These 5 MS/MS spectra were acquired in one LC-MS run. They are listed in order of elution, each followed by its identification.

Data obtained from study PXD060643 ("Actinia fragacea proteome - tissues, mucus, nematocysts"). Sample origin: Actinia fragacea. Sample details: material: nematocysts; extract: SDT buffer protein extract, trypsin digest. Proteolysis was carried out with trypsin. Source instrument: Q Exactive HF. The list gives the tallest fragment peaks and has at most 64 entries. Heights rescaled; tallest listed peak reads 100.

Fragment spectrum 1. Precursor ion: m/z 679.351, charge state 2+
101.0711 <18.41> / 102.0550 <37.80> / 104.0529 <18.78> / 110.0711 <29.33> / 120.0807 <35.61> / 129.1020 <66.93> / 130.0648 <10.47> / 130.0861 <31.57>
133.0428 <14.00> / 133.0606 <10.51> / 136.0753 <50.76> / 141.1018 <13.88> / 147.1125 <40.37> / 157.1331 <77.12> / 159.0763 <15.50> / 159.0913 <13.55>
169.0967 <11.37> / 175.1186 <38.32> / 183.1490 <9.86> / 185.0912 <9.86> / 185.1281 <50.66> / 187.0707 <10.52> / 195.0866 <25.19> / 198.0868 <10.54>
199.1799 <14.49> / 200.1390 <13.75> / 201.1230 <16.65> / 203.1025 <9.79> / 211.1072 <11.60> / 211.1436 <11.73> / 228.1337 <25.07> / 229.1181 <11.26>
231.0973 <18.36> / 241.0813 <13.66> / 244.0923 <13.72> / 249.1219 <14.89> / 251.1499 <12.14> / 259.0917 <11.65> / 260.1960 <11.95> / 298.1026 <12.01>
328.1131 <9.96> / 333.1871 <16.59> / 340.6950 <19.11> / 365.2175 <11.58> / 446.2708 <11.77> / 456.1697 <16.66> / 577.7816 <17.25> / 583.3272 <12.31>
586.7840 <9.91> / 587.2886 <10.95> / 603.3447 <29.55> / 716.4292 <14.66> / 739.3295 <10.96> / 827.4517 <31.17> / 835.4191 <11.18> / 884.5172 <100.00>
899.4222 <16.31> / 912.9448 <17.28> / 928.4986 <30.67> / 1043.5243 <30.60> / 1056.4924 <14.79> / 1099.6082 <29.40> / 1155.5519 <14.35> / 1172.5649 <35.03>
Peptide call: EEGGTPAIVESIR, very likely, 90%
Annotated peaks:
101.0711 <18.41> ? / 102.0550 <37.80> a1 / 104.0529 <18.78> ? / 110.0711 <29.33> ? / 120.0807 <35.61> ? / 129.1020 <66.93> ? / 130.0648 <10.47> ? / 130.0861 <31.57> ?
133.0428 <14.00> ? / 133.0606 <10.51> ? / 136.0753 <50.76> ? / 141.1018 <13.88> ? / 147.1125 <40.37> ? / 157.1331 <77.12> ? / 159.0763 <15.50> ? / 159.0913 <13.55> ?
169.0967 <11.37> ? / 175.1186 <38.32> y1 / 183.1490 <9.86> ? / 185.0912 <9.86> ? / 185.1281 <50.66> ? / 187.0707 <10.52> ? / 195.0866 <25.19> ? / 198.0868 <10.54> ?
199.1799 <14.49> ? / 200.1390 <13.75> ? / 201.1230 <16.65> ? / 203.1025 <9.79> ? / 211.1072 <11.60> ? / 211.1436 <11.73> ? / 228.1337 <25.07> ? / 229.1181 <11.26> ?
231.0973 <18.36> a2 / 241.0813 <13.66> b2-18 / 244.0923 <13.72> int EGG / 249.1219 <14.89> ? / 251.1499 <12.14> ? / 259.0917 <11.65> b2 / 260.1960 <11.95> ? / 298.1026 <12.01> b3-18
328.1131 <9.96> ? / 333.1871 <16.59> ? / 340.6950 <19.11> ? / 365.2175 <11.58> ? / 446.2708 <11.77> ? / 456.1697 <16.66> b5-18 / 577.7816 <17.25> ? / 583.3272 <12.31> ?
586.7840 <9.91> ? / 587.2886 <10.95> ? / 603.3447 <29.55> y5 / 716.4292 <14.66> y6 / 739.3295 <10.96> ? / 827.4517 <31.17> ? / 835.4191 <11.18> ? / 884.5172 <100.00> y8
899.4222 <16.31> ? / 912.9448 <17.28> ? / 928.4986 <30.67> ? / 1043.5243 <30.60> ? / 1056.4924 <14.79> ? / 1099.6082 <29.40> y11 / 1155.5519 <14.35> ? / 1172.5649 <35.03> ?

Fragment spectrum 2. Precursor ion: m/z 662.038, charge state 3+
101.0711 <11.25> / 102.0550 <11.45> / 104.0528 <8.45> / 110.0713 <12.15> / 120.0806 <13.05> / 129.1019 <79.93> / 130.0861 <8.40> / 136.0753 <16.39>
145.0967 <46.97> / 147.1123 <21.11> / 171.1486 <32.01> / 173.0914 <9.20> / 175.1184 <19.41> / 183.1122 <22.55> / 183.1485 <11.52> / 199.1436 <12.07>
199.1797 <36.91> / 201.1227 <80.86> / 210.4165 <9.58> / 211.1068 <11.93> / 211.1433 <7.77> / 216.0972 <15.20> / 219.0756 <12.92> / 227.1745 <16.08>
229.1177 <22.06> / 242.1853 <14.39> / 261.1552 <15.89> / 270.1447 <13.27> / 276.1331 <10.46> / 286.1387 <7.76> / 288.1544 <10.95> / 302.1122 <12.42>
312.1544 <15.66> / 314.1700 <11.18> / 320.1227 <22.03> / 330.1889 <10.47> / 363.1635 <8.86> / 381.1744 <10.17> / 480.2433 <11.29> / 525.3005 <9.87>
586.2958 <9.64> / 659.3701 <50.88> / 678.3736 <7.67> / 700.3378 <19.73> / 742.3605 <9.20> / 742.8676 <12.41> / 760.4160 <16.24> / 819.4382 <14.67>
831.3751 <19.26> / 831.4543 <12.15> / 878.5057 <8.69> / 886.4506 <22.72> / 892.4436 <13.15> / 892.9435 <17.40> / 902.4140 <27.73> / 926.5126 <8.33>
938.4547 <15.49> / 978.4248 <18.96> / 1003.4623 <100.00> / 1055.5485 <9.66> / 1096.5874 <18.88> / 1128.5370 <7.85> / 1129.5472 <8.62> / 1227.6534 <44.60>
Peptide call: EVTSVLKPGEIATPSTINK, very likely, 90%
Annotated peaks:
101.0711 <11.25> ? / 102.0550 <11.45> a1 / 104.0528 <8.45> ? / 110.0713 <12.15> ? / 120.0806 <13.05> ? / 129.1019 <79.93> y1-18 / 130.0861 <8.40> y1-17 / 136.0753 <16.39> ?
145.0967 <46.97> ? / 147.1123 <21.11> y1 / 171.1486 <32.01> ? / 173.0914 <9.20> ? / 175.1184 <19.41> ? / 183.1122 <22.55> ? / 183.1485 <11.52> ? / 199.1436 <12.07> ?
199.1797 <36.91> ? / 201.1227 <80.86> a2 / 210.4165 <9.58> ? / 211.1068 <11.93> b2-18 / 211.1433 <7.77> ? / 216.0972 <15.20> ? / 219.0756 <12.92> ? / 227.1745 <16.08> ?
229.1177 <22.06> b2 / 242.1853 <14.39> ? / 261.1552 <15.89> y2 / 270.1447 <13.27> int ATP / 276.1331 <10.46> ? / 286.1387 <7.76> int TPS / 288.1544 <10.95> int VTS / 302.1122 <12.42> ?
312.1544 <15.66> b3-18 / 314.1700 <11.18> int EIA / 320.1227 <22.03> ? / 330.1889 <10.47> y6^2 / 363.1635 <8.86> ? / 381.1744 <10.17> ? / 480.2433 <11.29> ? / 525.3005 <9.87> ?
586.2958 <9.64> ? / 659.3701 <50.88> y6 / 678.3736 <7.67> y13^2 / 700.3378 <19.73> ? / 742.3605 <9.20> ? / 742.8676 <12.41> ? / 760.4160 <16.24> y7 / 819.4382 <14.67> ?
831.3751 <19.26> ? / 831.4543 <12.15> y8 / 878.5057 <8.69> ? / 886.4506 <22.72> ? / 892.4436 <13.15> ? / 892.9435 <17.40> ? / 902.4140 <27.73> ? / 926.5126 <8.33> ?
938.4547 <15.49> ? / 978.4248 <18.96> ? / 1003.4623 <100.00> ? / 1055.5485 <9.66> ? / 1096.5874 <18.88> ? / 1128.5370 <7.85> ? / 1129.5472 <8.62> ? / 1227.6534 <44.60> y12

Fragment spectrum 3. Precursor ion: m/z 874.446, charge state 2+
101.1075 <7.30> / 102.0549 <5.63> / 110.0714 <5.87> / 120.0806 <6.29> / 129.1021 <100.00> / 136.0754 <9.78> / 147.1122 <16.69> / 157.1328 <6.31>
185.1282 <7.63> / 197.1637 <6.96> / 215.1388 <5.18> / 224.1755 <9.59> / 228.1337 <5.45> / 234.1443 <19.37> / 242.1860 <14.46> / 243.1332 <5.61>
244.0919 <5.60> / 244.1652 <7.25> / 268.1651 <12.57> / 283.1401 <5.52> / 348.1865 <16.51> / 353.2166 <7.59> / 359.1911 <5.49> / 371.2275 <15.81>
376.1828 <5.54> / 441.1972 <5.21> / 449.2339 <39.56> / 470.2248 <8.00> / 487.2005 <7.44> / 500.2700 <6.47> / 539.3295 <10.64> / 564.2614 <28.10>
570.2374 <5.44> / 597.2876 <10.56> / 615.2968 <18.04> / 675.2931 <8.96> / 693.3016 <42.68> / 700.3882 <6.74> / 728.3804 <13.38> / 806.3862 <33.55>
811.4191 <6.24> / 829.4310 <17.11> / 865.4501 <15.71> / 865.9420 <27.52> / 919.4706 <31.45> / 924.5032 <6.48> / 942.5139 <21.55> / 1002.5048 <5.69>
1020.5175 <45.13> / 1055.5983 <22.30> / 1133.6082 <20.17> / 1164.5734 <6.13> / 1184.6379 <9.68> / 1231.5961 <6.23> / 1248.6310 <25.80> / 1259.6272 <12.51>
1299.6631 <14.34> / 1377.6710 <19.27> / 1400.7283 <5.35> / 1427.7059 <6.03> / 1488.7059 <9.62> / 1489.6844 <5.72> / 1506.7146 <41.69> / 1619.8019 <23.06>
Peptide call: KLEEDLTLIEDTNSK, very likely, 90%
Annotated peaks:
101.1075 <7.30> a1 / 102.0549 <5.63> imm E / 110.0714 <5.87> ? / 120.0806 <6.29> ? / 129.1021 <100.00> y1-18 / 136.0754 <9.78> ? / 147.1122 <16.69> y1 / 157.1328 <6.31> ?
185.1282 <7.63> ? / 197.1637 <6.96> ? / 215.1388 <5.18> int LT / 224.1755 <9.59> b2-18 / 228.1337 <5.45> ? / 234.1443 <19.37> y2 / 242.1860 <14.46> b2 / 243.1332 <5.61> int LE
244.0919 <5.60> ? / 244.1652 <7.25> ? / 268.1651 <12.57> ? / 283.1401 <5.52> ? / 348.1865 <16.51> y3 / 353.2166 <7.59> b3-18 / 359.1911 <5.49> ? / 371.2275 <15.81> b3
376.1828 <5.54> ? / 441.1972 <5.21> ? / 449.2339 <39.56> y4 / 470.2248 <8.00> ? / 487.2005 <7.44> int LEED / 500.2700 <6.47> b4 / 539.3295 <10.64> ? / 564.2614 <28.10> y5
570.2374 <5.44> ? / 597.2876 <10.56> b5-18 / 615.2968 <18.04> b5 / 675.2931 <8.96> y6-18 / 693.3016 <42.68> y6 / 700.3882 <6.74> a6 / 728.3804 <13.38> b6 / 806.3862 <33.55> y7
811.4191 <6.24> b7-18 / 829.4310 <17.11> b7 / 865.4501 <15.71> parent-18^2 / 865.9420 <27.52> parent-17^2 / 919.4706 <31.45> y8 / 924.5032 <6.48> b8-18 / 942.5139 <21.55> b8 / 1002.5048 <5.69> y9-18
1020.5175 <45.13> y9 / 1055.5983 <22.30> b9 / 1133.6082 <20.17> y10 / 1164.5734 <6.13> ? / 1184.6379 <9.68> b10 / 1231.5961 <6.23> y11-17 / 1248.6310 <25.80> y11 / 1259.6272 <12.51> ?
1299.6631 <14.34> b11 / 1377.6710 <19.27> y12 / 1400.7283 <5.35> ? / 1427.7059 <6.03> ? / 1488.7059 <9.62> y13-18 / 1489.6844 <5.72> y13-17 / 1506.7146 <41.69> y13 / 1619.8019 <23.06> y14

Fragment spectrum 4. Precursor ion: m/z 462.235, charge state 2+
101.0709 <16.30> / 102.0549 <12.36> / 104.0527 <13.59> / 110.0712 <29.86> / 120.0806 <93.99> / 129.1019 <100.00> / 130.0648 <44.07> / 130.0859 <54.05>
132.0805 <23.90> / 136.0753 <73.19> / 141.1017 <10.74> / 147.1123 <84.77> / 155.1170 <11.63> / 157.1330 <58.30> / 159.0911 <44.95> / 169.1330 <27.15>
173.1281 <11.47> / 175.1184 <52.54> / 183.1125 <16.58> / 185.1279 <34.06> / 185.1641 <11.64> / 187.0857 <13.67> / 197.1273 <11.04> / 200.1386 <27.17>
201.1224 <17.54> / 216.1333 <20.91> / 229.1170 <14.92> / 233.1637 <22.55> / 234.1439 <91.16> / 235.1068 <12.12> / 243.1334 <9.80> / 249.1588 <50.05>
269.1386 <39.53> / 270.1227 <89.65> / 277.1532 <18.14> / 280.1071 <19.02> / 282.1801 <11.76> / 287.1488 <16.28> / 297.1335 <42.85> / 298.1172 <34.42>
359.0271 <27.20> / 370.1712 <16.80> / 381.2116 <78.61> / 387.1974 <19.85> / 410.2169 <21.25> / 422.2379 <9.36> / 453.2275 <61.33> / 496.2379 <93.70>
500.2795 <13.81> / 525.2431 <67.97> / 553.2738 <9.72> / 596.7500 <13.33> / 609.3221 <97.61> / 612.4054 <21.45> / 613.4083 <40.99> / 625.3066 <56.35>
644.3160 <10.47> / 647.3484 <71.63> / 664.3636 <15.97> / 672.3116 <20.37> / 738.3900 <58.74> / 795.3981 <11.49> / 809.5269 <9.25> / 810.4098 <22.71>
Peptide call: QWLDFSK, near certain, 99%
Annotated peaks:
101.0709 <16.30> a1 / 102.0549 <12.36> ? / 104.0527 <13.59> ? / 110.0712 <29.86> ? / 120.0806 <93.99> imm F / 129.1019 <100.00> y1-18 / 130.0648 <44.07> ? / 130.0859 <54.05> y1-17
132.0805 <23.90> ? / 136.0753 <73.19> ? / 141.1017 <10.74> ? / 147.1123 <84.77> y1 / 155.1170 <11.63> ? / 157.1330 <58.30> ? / 159.0911 <44.95> imm W / 169.1330 <27.15> ?
173.1281 <11.47> ? / 175.1184 <52.54> ? / 183.1125 <16.58> ? / 185.1279 <34.06> ? / 185.1641 <11.64> ? / 187.0857 <13.67> ? / 197.1273 <11.04> ? / 200.1386 <27.17> ?
201.1224 <17.54> int LD-28 / 216.1333 <20.91> y2-18 / 229.1170 <14.92> int LD / 233.1637 <22.55> ? / 234.1439 <91.16> y2 / 235.1068 <12.12> int FS / 243.1334 <9.80> ? / 249.1588 <50.05> ?
269.1386 <39.53> ? / 270.1227 <89.65> ? / 277.1532 <18.14> ? / 280.1071 <19.02> ? / 282.1801 <11.76> ? / 287.1488 <16.28> a2 / 297.1335 <42.85> b2-18 / 298.1172 <34.42> b2-17
359.0271 <27.20> ? / 370.1712 <16.80> ? / 381.2116 <78.61> y3 / 387.1974 <19.85> ? / 410.2169 <21.25> b3-18 / 422.2379 <9.36> ? / 453.2275 <61.33> parent-18^2 / 496.2379 <93.70> y4
500.2795 <13.81> ? / 525.2431 <67.97> b4-18 / 553.2738 <9.72> ? / 596.7500 <13.33> ? / 609.3221 <97.61> y5 / 612.4054 <21.45> ? / 613.4083 <40.99> ? / 625.3066 <56.35> ?
644.3160 <10.47> ? / 647.3484 <71.63> ? / 664.3636 <15.97> ? / 672.3116 <20.37> b5-18 / 738.3900 <58.74> ? / 795.3981 <11.49> y6 / 809.5269 <9.25> ? / 810.4098 <22.71> ?

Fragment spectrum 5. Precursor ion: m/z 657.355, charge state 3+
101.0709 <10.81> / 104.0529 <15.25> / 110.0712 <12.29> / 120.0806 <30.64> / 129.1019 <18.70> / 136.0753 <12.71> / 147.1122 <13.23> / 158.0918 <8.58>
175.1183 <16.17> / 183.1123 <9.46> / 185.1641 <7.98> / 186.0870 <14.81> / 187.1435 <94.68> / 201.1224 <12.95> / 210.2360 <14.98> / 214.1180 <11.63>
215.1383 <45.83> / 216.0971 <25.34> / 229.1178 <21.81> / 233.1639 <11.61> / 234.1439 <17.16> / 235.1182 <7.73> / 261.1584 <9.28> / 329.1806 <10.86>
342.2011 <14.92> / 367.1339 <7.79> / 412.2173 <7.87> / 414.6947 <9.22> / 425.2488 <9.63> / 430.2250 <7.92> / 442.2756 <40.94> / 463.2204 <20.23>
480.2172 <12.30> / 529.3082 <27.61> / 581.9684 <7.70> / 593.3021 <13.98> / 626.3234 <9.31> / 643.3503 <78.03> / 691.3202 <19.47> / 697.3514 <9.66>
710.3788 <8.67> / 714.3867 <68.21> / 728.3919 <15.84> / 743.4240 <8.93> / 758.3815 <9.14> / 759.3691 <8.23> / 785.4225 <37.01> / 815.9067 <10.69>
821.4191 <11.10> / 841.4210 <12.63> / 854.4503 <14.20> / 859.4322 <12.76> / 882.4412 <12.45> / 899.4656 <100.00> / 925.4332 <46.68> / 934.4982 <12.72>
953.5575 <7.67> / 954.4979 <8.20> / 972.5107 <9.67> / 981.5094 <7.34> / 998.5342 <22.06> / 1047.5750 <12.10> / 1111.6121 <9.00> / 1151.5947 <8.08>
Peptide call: TISQIQGMLVNAANSPGLR, near certain, 99%
Annotated peaks:
101.0709 <10.81> imm Q / 104.0529 <15.25> imm M / 110.0712 <12.29> ? / 120.0806 <30.64> ? / 129.1019 <18.70> ? / 136.0753 <12.71> ? / 147.1122 <13.23> ? / 158.0918 <8.58> y1-17
175.1183 <16.17> y1 / 183.1123 <9.46> int IS-18 / 185.1641 <7.98> ? / 186.0870 <14.81> int QG / 187.1435 <94.68> a2 / 201.1224 <12.95> int IS / 210.2360 <14.98> ? / 214.1180 <11.63> int VN
215.1383 <45.83> b2 / 216.0971 <25.34> int SQ / 229.1178 <21.81> ? / 233.1639 <11.61> ? / 234.1439 <17.16> ? / 235.1182 <7.73> ? / 261.1584 <9.28> ? / 329.1806 <10.86> int ISQ
342.2011 <14.92> ? / 367.1339 <7.79> ? / 412.2173 <7.87> b4-18 / 414.6947 <9.22> ? / 425.2488 <9.63> y4-17 / 430.2250 <7.92> b4 / 442.2756 <40.94> y4 / 463.2204 <20.23> ?
480.2172 <12.30> ? / 529.3082 <27.61> y5 / 581.9684 <7.70> ? / 593.3021 <13.98> ? / 626.3234 <9.31> y6-17 / 643.3503 <78.03> y6 / 691.3202 <19.47> ? / 697.3514 <9.66> ?
710.3788 <8.67> b7-18 / 714.3867 <68.21> y7 / 728.3919 <15.84> b7 / 743.4240 <8.93> ? / 758.3815 <9.14> ? / 759.3691 <8.23> ? / 785.4225 <37.01> y8 / 815.9067 <10.69> ?
821.4191 <11.10> ? / 841.4210 <12.63> b8-18 / 854.4503 <14.20> ? / 859.4322 <12.76> b8 / 882.4412 <12.45> y9-17 / 899.4656 <100.00> y9 / 925.4332 <46.68> ? / 934.4982 <12.72> ?
953.5575 <7.67> ? / 954.4979 <8.20> b9-18 / 972.5107 <9.67> b9 / 981.5094 <7.34> y10-17 / 998.5342 <22.06> y10 / 1047.5750 <12.10> ? / 1111.6121 <9.00> y11 / 1151.5947 <8.08> ?